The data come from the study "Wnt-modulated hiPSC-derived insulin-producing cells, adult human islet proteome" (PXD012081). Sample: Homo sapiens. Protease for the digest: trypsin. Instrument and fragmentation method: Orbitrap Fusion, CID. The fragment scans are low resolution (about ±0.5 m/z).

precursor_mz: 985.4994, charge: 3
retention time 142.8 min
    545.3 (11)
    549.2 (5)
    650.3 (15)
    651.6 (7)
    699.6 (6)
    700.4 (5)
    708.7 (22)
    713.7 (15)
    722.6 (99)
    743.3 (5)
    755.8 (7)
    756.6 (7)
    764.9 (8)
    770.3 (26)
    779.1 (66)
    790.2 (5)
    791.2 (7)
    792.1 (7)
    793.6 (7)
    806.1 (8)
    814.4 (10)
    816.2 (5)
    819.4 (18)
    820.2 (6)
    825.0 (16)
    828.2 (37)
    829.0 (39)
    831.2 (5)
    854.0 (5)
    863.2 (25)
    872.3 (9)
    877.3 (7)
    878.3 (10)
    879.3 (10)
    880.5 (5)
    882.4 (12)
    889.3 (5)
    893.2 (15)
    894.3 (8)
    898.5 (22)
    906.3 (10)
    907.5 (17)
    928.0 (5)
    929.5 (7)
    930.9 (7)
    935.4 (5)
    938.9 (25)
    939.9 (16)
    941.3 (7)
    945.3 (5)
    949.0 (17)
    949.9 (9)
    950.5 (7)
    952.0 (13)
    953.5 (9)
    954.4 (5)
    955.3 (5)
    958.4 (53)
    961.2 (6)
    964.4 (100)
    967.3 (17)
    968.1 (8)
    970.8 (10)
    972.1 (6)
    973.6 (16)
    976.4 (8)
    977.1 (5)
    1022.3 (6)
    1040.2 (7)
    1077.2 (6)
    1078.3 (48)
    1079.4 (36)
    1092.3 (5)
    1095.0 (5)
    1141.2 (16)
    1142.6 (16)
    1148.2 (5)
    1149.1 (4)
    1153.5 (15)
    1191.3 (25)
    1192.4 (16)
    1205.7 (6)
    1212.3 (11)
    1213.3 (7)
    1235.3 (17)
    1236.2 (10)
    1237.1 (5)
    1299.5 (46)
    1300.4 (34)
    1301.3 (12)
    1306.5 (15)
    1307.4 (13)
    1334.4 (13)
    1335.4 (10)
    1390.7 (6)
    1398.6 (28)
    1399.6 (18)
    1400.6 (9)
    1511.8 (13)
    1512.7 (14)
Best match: [+229.1629]-LTTPTYGDLN[+0.9840]HLVSATM[+15.9949]SGVTTC[+57.0215]LR, probability 90%
PTMs: a TMT 6/10/11-plex tag on the N-terminus, deamidation on N10, oxidation on M17 and carbamidomethylation on C23 | Chemical formula: C123[13C]4H209N32[15N]O43S2 | Calculated monoisotopic mass: 2953.4728 Da | Precursor mass error: +1.2 ppm | Intensity explained: 53% | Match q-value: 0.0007 | Neutral mass: 2953.476 Da | Order not shown by the fragments: L1-T3, P4-T5, G7-D8, S18-T21, T22-C23
Peak assignments:
722.6 b11++
779.1 b12++
958.4 b16++
1078.3 b8
1299.5 y12
828.2 b13++
1079.4 b8 13C
1300.4 y12 13C
1398.6 y13
938.9 y17++
1191.3 b9
898.5 b15-H2O++
1399.6 y13 13C
819.4 b13-H2O++
907.5 b15++
949.0 b16-H2O++
1192.4 b9 13C
825.0 y15++
1141.2 y10
1306.5 b10 or y24++
893.2 y8
650.3 y5 or y12++
1334.4 b23++
882.4 y16++
1212.3 y11
545.3 b3
878.3 a6
906.3 b6
894.3 y8 13C
1040.2 y9
1213.3 y11 13C
1390.7 b24++
1205.7 y22++
549.2 y4
945.3 b7-H2O
743.3 b5